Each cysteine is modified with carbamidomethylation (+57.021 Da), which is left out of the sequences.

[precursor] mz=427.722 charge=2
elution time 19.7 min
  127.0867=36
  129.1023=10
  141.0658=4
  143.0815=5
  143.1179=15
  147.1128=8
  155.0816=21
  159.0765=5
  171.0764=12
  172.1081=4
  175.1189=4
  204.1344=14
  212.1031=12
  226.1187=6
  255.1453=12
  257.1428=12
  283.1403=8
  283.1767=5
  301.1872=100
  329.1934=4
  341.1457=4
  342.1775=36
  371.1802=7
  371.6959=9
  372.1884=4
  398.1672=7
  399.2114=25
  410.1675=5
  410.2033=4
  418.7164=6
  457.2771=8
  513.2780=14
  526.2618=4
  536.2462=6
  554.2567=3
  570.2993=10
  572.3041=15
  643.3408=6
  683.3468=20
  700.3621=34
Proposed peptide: GPGADGVPGK, secure
Monoisotopic mass: 853.4294 Da | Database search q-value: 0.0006 | Protein match: Collagen alpha-1(III) chain (COL3A1, P02461) | Taxon: Homo sapiens | Precursor neutral mass: 853.429 Da | Order not shown by the fragments: G6-V7
Marked peaks: a2 = 127.0867 | y1-18 = 129.1023 | y1 = 147.1128 | b2 = 155.0816 | y2 = 204.1344 | b3 = 212.1031 | internal PGA = 226.1187 | a4 = 255.1453 | b4 = 283.1403 | y3-18 = 283.1767 | y3 = 301.1872 | internal PGAD = 341.1457 | b5 = 398.1672 | y9^2 = 399.2114 | precursor-18^2 = 418.7164 | y5 = 457.2771 | a7 = 526.2618 | b7-18 = 536.2462 | b7 = 554.2567 | y6 = 572.3041 | y7 = 643.3408 | y8 = 700.3621

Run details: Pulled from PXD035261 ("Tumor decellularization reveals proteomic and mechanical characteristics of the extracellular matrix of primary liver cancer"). The sample originates from Homo sapiens. Proteolysis: trypsin. The spectra come from Orbitrap Fusion Lumos, and fragmentation was by HCD.